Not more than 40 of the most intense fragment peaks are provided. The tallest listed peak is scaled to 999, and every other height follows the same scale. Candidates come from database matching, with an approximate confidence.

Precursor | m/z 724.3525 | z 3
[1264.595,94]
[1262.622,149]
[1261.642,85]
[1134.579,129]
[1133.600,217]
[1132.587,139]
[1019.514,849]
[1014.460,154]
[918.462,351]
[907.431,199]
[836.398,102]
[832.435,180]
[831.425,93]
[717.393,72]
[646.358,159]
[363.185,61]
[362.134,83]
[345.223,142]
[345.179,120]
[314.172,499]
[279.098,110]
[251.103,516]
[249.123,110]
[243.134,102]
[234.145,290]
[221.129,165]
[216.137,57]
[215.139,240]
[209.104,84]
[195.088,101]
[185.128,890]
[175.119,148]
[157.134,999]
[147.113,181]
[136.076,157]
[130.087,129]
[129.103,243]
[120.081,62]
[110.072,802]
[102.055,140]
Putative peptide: DYTAGHLQGAIHASADTVESK, probability 0.90
PTMs: none; Formula: C92H143N27O34; Monoisotopic mass: 2170.0291 Da; Intensity explained: 49%; Bonds covered: 8 of 20; From protein: Rhodanese-like protein (TPE_1762, S6A497); Residues: 130-150
Assignments:
ion	m/z
immonium E	102.06
immonium H	110.07
y(1)-H2O	129.10
y(1)-NH3	130.09
immonium Y	136.08
y(1)	147.11
internal GH	195.09
internal HA	209.10
y(2)-H2O	216.14
y(2)	234.15
a(2)	251.10
b(2)	279.10
y(3)-H2O	345.18
b(3)-H2O	362.13
y(3)	363.19
y(16) 2+	832.44
y(8)	836.40
y(9)	907.43
b(10)	1014.46
y(20)-H2O 2+	1019.51
b(12)	1264.60
Probably mixed in: AIEITSNATAEGLR/2 at m/z 723.39, with y(1) 175.12, b(2) 185.13, b(3) 314.17, y(3) 345.22, y(7) 717.39, y(8) 831.43, y(9) 918.46, y(11) 1132.59, y(12) 1261.64

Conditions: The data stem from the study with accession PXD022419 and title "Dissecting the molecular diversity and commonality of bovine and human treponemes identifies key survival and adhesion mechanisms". Experimental condition: organism: Treponema pedis; material: cell pellet. Proteins were digested with trypsin. MS used: Q Exactive.